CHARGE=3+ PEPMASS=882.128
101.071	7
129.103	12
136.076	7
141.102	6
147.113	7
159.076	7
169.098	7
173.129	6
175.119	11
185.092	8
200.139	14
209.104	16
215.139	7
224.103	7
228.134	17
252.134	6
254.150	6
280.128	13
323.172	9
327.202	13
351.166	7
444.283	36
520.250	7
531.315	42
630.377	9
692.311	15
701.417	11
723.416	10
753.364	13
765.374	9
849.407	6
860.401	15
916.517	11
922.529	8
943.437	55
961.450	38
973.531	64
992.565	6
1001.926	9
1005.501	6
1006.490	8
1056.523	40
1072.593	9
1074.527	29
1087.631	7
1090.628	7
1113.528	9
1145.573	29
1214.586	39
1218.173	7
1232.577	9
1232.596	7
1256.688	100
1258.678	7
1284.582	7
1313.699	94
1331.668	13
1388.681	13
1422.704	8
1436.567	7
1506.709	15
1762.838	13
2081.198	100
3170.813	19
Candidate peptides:
1. AHPQGNSPATLASVGPSVGSQAVSPSIK (confidence 99%)
Modified residues: none | Monoisotopic mass: 2643.3616 Da | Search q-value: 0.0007 | Protein match: Protein kinase, putative (Tb03.27F10.890, Q57WV2)
Peak annotations: 101.07 immonium Q, 129.10 y1-H2O+, 141.10 PA-CO internal, 147.11 y1+, 159.08 AS internal, 169.10 PA internal, 185.09 SP internal, 209.10 b2+, 215.14 TL internal, 254.15 VGP internal, 444.28 y4+, 531.32 y5+, 630.38 y6+, 692.31 b7+, 701.42 y7+, 860.40 b9+, 916.52 y9+, 943.44 b10-H2O+, 961.45 b10+, 973.53 y10+, 1056.52 b11-H2O+, 1072.59 y11+, 1074.53 b11+, 1145.57 b12+, 1214.59 b13-H2O+, 1232.60 b13+, 1256.69 y13+, 1313.70 y14+, 1331.67 b14+, 1388.68 b15+

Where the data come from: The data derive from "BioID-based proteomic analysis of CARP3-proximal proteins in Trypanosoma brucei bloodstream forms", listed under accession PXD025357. The sample material stems from Trypanosoma brucei. Experimental condition: material: cells; time: bloodstream form. The digesting enzyme was trypsin. Analysis was carried out on Q Exactive. Where isotope peaks gave a fragment's charge, it was converted to its singly charged m/z.